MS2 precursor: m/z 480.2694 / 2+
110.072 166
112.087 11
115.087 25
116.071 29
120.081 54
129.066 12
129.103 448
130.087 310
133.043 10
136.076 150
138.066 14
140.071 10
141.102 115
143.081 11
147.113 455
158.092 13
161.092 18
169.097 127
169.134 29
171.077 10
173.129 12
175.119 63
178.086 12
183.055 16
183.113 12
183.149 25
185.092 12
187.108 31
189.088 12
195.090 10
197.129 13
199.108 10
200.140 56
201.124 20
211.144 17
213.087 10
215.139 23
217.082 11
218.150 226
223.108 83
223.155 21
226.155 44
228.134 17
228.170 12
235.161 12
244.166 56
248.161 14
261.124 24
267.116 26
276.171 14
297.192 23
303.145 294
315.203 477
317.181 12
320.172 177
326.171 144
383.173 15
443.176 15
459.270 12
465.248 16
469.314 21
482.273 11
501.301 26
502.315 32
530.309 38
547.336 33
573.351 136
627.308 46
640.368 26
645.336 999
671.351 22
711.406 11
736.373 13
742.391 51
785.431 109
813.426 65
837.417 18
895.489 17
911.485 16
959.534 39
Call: YRPLDPAK, confident
Elemental formula: C44H70N12O12
Calculated monoisotopic mass: 958.5236 Da
Bond coverage: 5 of 7
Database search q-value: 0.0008
Precursor neutral mass: 958.524 Da
Marked peaks: 112.087 = imm R-17, 129.103 = y1-18, 130.087 = y1-17, 136.076 = imm Y, 141.102 = internal-PA-28, 147.113 = y1, 169.097 = internal-PA, 183.149 = internal-PL-28, 185.092 = internal-DP-28, 200.140 = y2-18, 201.124 = y2-17, 211.144 = internal-PL, 213.087 = internal-DP, 218.150 = y2, 297.192 = y3-18, 303.145 = b2-17, 315.203 = y3, 320.172 = b2, 326.171 = internal-PLD, 482.273 = internal-RPLD, 502.315 = a4, 530.309 = b4, 640.368 = y6, 645.336 = b5, 742.391 = b6, 785.431 = a7, 813.426 = b7, 959.534 = p

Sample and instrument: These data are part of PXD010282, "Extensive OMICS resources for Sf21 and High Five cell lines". Organisms in this study: Spodoptera frugiperda and Trichoplusia ni. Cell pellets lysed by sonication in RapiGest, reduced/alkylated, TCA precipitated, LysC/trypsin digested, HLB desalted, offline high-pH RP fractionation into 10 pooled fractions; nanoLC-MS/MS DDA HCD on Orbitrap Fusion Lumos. Experimental condition: strain: Sf21; material: cells; extract: tryptic peptides, high pH reversed-phase prefractionated; method: MaxQuant Andromeda peak list, HCD FTMS. Proteolysis was carried out with trypsin. Fragment peaks have been charge-reduced to 1+ wherever their charge could be determined.